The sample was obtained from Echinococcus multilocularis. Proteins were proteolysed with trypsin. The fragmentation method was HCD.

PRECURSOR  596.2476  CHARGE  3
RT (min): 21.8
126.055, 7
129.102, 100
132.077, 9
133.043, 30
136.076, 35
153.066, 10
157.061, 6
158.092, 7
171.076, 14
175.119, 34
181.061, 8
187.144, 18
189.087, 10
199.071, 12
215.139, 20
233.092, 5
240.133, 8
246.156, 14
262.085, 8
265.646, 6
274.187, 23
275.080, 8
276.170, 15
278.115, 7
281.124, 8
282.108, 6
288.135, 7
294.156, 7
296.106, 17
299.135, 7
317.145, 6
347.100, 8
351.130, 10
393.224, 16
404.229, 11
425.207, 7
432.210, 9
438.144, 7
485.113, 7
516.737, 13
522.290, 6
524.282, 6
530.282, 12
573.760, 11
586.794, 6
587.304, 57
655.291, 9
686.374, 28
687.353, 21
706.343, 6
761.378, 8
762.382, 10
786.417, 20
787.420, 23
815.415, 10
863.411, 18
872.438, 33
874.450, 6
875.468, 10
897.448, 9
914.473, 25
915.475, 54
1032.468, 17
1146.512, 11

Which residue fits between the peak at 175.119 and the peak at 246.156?
The match is alanine (A): gap 71.037, residue mass 71.037.

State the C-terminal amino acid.
R (arginine).

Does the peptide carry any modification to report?
Yes. Mods: carbamidomethylation on C4 and carbamidomethylation on C7.

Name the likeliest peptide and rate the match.
ESTC(cam)YNC(cam)GEVGHFAR, 0.99

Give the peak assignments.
[(133.043, "immonium C(cam)"), (136.076, "immonium Y"), (158.092, "y1-NH3"), (175.119, "y1"), (189.087, "a2"), (199.071, "b2-H2O"), (246.156, "y2"), (265.646, "y4^2"), (294.156, "y5^2"), (347.100, "int(C(cam)GE)"), (393.224, "y3"), (438.144, "int(C(cam)YN)"), (516.737, "y9^2"), (530.282, "y4"), (573.760, "y10^2"), (587.304, "y5"), (655.291, "y11^2"), (686.374, "y6"), (815.415, "y7"), (872.438, "y8"), (1032.468, "y9"), (1146.512, "y10")]

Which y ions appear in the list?
y1, y2, y3, y4, y5, y6, y7, y8, y9, y10 and y11.

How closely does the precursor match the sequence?
The expected m/z is 596.2472, making the error +0.6 ppm.

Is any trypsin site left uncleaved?
Zero.

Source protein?
Universal minicircle sequence binding protein UMSBP (EmuJ_000891600, A0A068Y907), residues 53 to 67.